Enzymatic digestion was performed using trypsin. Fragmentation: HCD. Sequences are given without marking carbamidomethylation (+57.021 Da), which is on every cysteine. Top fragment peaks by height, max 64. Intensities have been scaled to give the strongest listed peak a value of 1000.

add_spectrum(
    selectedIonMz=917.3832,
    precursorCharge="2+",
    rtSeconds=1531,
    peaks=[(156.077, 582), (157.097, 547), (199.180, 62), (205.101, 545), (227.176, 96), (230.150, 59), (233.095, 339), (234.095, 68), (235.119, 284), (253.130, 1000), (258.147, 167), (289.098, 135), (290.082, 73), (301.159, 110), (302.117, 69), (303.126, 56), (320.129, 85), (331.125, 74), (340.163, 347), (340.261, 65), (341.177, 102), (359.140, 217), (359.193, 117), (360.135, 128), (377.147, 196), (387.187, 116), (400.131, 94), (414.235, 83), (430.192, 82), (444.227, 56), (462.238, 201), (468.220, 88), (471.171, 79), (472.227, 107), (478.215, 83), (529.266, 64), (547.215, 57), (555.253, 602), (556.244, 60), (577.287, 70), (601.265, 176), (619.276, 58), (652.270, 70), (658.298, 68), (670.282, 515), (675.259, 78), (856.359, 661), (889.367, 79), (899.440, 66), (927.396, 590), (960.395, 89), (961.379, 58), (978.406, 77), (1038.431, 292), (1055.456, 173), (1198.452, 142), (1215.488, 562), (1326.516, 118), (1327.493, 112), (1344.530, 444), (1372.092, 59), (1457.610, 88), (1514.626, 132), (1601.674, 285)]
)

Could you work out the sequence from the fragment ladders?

Precursor at m/z 917.3832 and 2+, hence neutral mass 1832.752 Da.

y series | from C-terminus | start H2O + H+ (19.018):
y1 156.077: +137.059 = H
y2 253.130: +97.053 = P
y3 340.163: +87.033 = S
y4 468.220: +128.057 = Q
y5 555.253: +87.033 = S
y6 670.282: +115.029 = D
y7 856.359: +186.077 = W
y8 927.396: +71.037 = A
y9 1055.456: +128.060 = Q
y10 1215.488: +160.032 = C(+57.02)
y11 1344.530: +129.042 = E
y12 1457.610: +113.080 = L/I
y13 1514.626: +57.016 = G
y14 1601.674: +87.048 = S
MH+ minus the last y ion: 232.09 = a gap consistent with M + T

b series, N-terminal end first, starting from the mass of a proton (1.007):
b2 233.095: +232.088 = a gap consistent with M + T
b3 320.129: +87.034 = S
b4 377.147: +57.018 = G
b6 619.276: +242.129 = a gap consistent with E + L/I, or K + N
b ion 978.406: +359.130 = an unresolved gap

Result: [232.088 Da]SGLECQAWDSQSPH, incomplete where a mass is shown. L stands for leucine or isoleucine, which have the same mass.

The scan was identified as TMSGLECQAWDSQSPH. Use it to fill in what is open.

TM weighs 232.088, for the gap of 232.088.
Its calculated mass is 1832.746 Da, and the precursor gives 1832.752.

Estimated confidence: 0.99
Annotated peaks: 156.077 is y1+; 205.101 is a2+; 233.095 is b2+; 235.119 is y2-H2O+; 253.130 is y2+; 258.147 is int(SGL); 289.098 is int(CQ); 290.082 is int(EC); 302.117 is b3-H2O+; 320.129 is b3+; 331.125 is int(DSQ); 340.163 is y3+; 359.140 is b4-H2O+; 360.135 is int(CQA); 377.147 is b4+; 387.187 is int(SGLE); 468.220 is y4+; 472.227 is b5-H2O+; 555.253 is y5+; 601.265 is b6-H2O+; 619.276 is b6+; 652.270 is y6-H2O+; 670.282 is y6+; 856.359 is y7+; 927.396 is y8+; 960.395 is b9-H2O+; 961.379 is b9-NH3+; 978.406 is b9+; 1038.431 is y9-NH3+; 1055.456 is y9+; 1198.452 is y10-NH3+; 1215.488 is y10+; 1326.516 is y11-H2O+; 1327.493 is y11-NH3+; 1344.530 is y11+; 1457.610 is y12+; 1514.626 is y13+; 1601.674 is y14+